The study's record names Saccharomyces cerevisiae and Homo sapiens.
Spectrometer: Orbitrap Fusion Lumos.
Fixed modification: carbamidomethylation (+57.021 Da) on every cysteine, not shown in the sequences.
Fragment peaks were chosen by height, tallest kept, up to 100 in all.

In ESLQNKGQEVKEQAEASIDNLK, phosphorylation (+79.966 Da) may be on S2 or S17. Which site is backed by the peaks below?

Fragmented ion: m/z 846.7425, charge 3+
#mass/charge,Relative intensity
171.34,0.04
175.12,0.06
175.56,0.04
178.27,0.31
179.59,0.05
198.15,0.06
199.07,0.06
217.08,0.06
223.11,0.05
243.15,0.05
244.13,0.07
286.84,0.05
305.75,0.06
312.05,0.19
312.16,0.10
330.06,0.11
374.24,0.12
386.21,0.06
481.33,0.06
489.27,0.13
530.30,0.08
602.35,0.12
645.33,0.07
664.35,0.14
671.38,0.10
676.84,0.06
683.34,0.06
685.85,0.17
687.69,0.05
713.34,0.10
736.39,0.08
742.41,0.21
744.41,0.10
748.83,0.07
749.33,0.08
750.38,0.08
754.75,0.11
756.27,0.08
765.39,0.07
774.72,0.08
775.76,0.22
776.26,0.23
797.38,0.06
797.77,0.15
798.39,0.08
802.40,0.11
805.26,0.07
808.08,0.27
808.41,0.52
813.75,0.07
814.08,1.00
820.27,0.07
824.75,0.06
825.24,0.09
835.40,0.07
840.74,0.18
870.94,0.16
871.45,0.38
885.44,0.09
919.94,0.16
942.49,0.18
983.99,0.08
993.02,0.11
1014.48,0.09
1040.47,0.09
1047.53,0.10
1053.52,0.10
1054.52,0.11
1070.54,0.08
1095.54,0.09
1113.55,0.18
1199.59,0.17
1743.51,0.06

Answer: S17 (ESLQNKGQEVKEQAEAS[Phospho]IDNLK). What is seen for b12(2+) at 685.85, y12(2+) at 713.34 and b10 at 1113.55 fits S17 and does not fit S2.

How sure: firm, 99%
Labelled peaks: 199.07 (b2-18), 217.08 (b2), 243.15 (int. NK), 312.16 (b3-18), 374.24 (y3), 386.21 (int. KEQ), 489.27 (y4), 602.35 (y5), 664.35 (y12-98(2+)), 671.38 (y6-98), 676.84 (b12-18(2+)), 683.34 (b6-17), 685.85 (b12(2+)), 713.34 (y12(2+)), 742.41 (y7-98), 774.72 (y20(3+)), 814.08 (prec-98(3+)), 840.74 (prec-18(3+)), 870.94 (y16-98(2+)), 871.45 (y8-98), 885.44 (b8), 919.94 (y16(2+)), 942.49 (y9-98), 983.99 (y17(2+)), 1014.48 (b9), 1040.47 (y9), 1070.54 (y10-98), 1095.54 (b10-18), 1113.55 (b10), 1199.59 (y11-98)